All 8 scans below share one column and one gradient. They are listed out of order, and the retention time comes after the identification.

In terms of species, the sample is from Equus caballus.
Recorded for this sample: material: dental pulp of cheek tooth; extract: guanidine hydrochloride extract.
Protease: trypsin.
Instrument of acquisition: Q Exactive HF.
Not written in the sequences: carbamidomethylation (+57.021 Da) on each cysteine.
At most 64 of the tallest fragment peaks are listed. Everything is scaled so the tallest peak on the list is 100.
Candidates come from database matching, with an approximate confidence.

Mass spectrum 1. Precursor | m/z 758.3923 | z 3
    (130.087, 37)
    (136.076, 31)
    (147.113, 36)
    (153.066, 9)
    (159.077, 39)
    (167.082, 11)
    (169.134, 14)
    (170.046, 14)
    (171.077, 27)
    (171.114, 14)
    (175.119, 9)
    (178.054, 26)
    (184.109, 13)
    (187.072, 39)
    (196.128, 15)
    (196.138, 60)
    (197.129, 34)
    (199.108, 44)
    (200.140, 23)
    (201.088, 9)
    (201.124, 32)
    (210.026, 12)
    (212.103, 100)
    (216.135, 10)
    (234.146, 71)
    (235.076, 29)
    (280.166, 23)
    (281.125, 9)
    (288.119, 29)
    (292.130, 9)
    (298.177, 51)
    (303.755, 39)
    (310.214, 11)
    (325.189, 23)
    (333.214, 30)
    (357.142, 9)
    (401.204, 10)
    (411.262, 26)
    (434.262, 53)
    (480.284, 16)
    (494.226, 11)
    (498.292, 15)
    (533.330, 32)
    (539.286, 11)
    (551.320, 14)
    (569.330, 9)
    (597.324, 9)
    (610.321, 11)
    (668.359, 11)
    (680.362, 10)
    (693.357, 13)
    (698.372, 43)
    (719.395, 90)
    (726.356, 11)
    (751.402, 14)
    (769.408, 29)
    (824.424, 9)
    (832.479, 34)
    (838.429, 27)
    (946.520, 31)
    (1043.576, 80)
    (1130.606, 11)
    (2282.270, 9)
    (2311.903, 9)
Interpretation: TPVLSAEASTGESPNLGEVTVSK
Confidence: 0.99
Next best: nothing close
Fragment matches:
130.087 y1-NH3
147.113 y1
159.077 int(SA)
169.134 int(PV-CO)
171.114 a2
184.109 int(PN-CO)
187.072 int(GE)
197.129 int(PV)
199.108 b2
201.088 int(AE)
201.124 int(LS)
212.103 int(PN)
216.135 y2-H2O
234.146 y2
280.166 b3-H2O
288.119 int(SAE)
298.177 b3
310.214 int(PVL)
325.189 int(PNL)
333.214 y3
401.204 int(LSAE)
411.262 b4
434.262 y4
480.284 b5-H2O
498.292 b5
533.330 y5
551.320 b6-H2O
569.330 b6
597.324 int(PVLSAE)
610.321 int(PNLGEV)
680.362 b7-H2O
698.372 b7
719.395 y7
751.402 b8-H2O
769.408 b8
832.479 y8
838.429 b9-H2O
946.520 y9
1043.576 y10
1130.606 y11
Retention time: 50.8 min

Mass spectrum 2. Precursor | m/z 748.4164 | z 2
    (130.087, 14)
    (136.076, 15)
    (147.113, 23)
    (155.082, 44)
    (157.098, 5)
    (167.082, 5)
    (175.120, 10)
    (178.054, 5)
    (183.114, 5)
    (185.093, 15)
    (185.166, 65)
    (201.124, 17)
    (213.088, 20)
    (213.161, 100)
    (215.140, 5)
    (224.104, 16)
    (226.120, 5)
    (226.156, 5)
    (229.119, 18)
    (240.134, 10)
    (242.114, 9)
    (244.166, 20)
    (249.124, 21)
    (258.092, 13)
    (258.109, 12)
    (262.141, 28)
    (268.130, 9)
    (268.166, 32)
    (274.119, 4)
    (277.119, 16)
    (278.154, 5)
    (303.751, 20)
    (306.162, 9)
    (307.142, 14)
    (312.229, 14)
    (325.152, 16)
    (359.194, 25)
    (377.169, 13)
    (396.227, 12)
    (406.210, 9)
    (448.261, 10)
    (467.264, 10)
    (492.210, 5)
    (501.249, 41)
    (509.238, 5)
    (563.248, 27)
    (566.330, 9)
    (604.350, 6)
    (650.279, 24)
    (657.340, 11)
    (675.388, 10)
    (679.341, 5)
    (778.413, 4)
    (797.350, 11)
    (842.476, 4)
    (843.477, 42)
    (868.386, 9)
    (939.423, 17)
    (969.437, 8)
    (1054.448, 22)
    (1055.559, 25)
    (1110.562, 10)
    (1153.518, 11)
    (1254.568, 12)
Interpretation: VLVEPDPAAGVAVMK
Confidence: 0.99
Next best: nothing close
Fragment matches:
130.087 y1-NH3
147.113 y1
185.166 a2
213.161 b2
240.134 int(PAA)
278.154 y2
312.229 b3
396.227 int(PAAGV)
448.261 y4
467.264 int(PAAGVA)
509.238 int(PDPAAG)
604.350 y6
675.388 y7
843.477 y9
1055.559 y11
Likely co-fragmented peptide: GPSTVDAAFSWDDK/2 at m/z 748.34, with b2 155.082, b3 242.114, y2 262.141, y3 377.169, y4 563.248, y5 650.279, y6 797.350, y7 868.386, y8 939.423, y9 1054.448, y10 1153.518, y11 1254.568
Retention time: 52.0 min

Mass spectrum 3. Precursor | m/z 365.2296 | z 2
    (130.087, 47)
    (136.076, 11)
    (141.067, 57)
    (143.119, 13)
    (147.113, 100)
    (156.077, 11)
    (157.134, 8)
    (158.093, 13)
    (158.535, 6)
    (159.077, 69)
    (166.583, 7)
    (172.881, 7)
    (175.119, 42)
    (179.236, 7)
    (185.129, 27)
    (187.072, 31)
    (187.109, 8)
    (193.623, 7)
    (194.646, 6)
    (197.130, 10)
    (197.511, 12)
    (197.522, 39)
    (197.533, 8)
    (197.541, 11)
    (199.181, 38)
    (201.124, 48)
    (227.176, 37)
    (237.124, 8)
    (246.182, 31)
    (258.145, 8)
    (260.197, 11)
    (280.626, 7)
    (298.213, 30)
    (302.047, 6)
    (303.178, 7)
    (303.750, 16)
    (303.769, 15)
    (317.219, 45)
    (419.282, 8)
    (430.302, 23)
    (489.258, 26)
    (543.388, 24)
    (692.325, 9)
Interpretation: GEIIAVK
Confidence: 0.99
Next best: nothing close
Fragment matches:
130.087 y1-NH3
147.113 y1
159.077 a2
187.072 b2
246.182 y2
298.213 int(IIA)
317.219 y3
430.302 y4
543.388 y5
Retention time: 29.2 min

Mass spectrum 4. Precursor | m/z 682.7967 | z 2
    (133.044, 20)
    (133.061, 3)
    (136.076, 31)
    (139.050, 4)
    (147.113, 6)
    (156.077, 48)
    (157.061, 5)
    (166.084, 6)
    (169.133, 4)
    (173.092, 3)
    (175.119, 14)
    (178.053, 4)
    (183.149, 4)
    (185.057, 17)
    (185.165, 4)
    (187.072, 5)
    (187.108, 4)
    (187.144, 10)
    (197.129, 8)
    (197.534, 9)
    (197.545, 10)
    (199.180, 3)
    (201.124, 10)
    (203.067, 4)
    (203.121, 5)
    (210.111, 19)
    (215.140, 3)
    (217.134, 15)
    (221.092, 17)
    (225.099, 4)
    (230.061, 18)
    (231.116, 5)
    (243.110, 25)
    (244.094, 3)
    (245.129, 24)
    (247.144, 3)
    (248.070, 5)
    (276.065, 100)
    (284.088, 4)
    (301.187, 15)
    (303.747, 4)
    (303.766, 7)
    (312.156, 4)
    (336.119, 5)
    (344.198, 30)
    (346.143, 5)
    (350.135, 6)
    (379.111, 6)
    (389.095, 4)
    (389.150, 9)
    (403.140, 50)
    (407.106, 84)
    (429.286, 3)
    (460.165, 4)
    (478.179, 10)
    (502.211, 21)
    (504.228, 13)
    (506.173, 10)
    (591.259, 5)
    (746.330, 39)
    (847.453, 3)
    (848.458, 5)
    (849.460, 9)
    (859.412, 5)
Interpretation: CDMVLPFVCSH
Confidence: 0.99
Next best: nothing close
Fragment matches:
133.044 a1
156.077 y1
203.121 int(MV-CO)
217.134 int(PF-CO)
225.099 y2-H2O
231.116 int(MV)
243.110 y2
245.129 int(PF)
247.144 int(FV)
248.070 a2
276.065 b2
344.198 int(MVL)
346.143 int(DMV)
379.111 a3
389.095 b3-H2O
403.140 y3
407.106 b3
478.179 a4
502.211 y4
504.228 int(PFVC)
506.173 b4
591.259 int(PFVCS)
746.330 y6
859.412 y7
Retention time: 62.6 min

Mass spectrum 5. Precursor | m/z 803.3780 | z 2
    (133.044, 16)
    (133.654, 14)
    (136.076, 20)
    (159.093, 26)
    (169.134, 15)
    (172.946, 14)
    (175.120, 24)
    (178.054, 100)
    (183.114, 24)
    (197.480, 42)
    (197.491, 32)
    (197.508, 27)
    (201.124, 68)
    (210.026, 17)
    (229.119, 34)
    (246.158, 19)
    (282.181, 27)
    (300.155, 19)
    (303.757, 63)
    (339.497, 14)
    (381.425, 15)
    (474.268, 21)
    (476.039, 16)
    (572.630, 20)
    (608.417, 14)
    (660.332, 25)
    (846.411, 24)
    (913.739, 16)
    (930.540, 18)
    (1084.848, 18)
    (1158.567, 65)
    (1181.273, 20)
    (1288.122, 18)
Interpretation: DLANGSTTWADVEAR
Confidence: 0.99
Next best: nothing close
Fragment matches:
159.093 imm. W
175.120 y1
201.124 a2
229.119 b2
246.158 y2
300.155 b3
474.268 y4
660.332 y6
846.411 y7
Retention time: 51.2 min

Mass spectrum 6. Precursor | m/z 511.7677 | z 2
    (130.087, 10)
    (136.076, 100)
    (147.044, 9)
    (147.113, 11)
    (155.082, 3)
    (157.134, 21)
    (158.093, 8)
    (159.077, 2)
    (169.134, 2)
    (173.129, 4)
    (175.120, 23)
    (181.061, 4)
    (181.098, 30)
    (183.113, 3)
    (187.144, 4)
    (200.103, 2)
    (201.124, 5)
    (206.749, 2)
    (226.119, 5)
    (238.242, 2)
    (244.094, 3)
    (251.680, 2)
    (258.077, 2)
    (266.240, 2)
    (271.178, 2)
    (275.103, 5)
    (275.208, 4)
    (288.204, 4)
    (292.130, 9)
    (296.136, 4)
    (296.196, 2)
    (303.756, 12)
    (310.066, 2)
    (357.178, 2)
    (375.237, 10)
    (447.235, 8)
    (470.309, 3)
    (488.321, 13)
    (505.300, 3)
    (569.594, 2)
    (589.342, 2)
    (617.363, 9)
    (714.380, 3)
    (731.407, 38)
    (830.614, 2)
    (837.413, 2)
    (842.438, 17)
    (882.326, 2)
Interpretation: YQNELSLR
Confidence: 0.99
Next best: nothing close
Fragment matches:
136.076 imm. Y
158.093 y1-NH3
173.129 int(LS-CO)
175.120 y1
183.113 int(LS-H2O)
201.124 int(LS)
244.094 int(NE)
271.178 y2-NH3
275.103 b2-NH3
288.204 y2
292.130 b2
357.178 int(NEL)
375.237 y3
470.309 y4-H2O
488.321 y4
617.363 y5
714.380 y6-NH3
731.407 y6
842.438 y7-NH3
Retention time: 34.2 min

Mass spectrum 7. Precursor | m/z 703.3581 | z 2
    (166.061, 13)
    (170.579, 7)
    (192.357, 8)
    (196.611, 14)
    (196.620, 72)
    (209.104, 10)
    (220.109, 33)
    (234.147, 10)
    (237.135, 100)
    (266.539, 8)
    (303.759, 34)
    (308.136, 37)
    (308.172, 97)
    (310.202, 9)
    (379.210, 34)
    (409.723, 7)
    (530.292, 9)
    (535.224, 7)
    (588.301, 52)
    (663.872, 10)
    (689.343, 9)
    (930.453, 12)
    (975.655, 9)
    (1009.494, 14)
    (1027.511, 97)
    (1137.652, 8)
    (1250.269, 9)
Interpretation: VHAAPPSGTPAGESK
Confidence: 0.99
Next best: nothing close
Fragment matches:
209.104 int(HA)
234.147 y2
237.135 b2
308.172 b3
379.210 b4
588.301 y6
689.343 y7
930.453 y10
1009.494 y11-H2O
1027.511 y11
Retention time: 20.5 min

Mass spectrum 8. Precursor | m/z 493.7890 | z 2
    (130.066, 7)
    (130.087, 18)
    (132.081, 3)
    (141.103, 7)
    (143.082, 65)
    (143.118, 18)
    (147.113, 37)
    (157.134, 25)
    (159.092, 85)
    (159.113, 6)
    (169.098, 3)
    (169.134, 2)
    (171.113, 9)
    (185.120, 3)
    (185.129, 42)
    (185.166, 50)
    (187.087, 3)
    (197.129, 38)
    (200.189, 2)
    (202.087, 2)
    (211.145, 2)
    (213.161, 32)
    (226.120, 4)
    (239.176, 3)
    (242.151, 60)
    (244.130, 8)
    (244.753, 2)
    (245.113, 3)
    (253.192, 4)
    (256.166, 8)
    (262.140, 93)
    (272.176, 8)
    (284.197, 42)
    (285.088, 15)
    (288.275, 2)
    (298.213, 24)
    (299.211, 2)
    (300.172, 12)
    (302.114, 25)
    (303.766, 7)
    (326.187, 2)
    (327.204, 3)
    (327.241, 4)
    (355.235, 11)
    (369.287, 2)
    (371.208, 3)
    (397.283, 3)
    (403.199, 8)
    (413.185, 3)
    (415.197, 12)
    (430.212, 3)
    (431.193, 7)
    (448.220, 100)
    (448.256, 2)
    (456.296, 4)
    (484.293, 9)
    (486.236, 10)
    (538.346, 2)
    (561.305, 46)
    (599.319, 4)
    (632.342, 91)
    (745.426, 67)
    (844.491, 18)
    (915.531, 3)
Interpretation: AAVLALWDK
Confidence: 0.99
Next best: nothing close
Fragment matches:
130.087 y1-NH3
143.082 b2
143.118 int(AV-CO)
147.113 y1
157.134 int(LA-CO)
159.092 imm. W
171.113 int(AV)
185.129 int(LA)
185.166 int(VL-CO)
213.161 int(VL)
242.151 b3
244.130 y2-H2O
245.113 y2-NH3
262.140 y2
272.176 int(LW-CO)
284.197 int(AVL)
298.213 int(LAL)
300.172 int(LW)
302.114 int(WD)
327.241 a4
355.235 b4
371.208 int(ALW)
397.283 int(VLAL)
415.197 int(LWD)
430.212 y3-H2O
431.193 y3-NH3
448.220 y3
484.293 int(LALW)
486.236 int(ALWD)
561.305 y4
632.342 y5
745.426 y6
844.491 y7
915.531 y8
Retention time: 53.4 min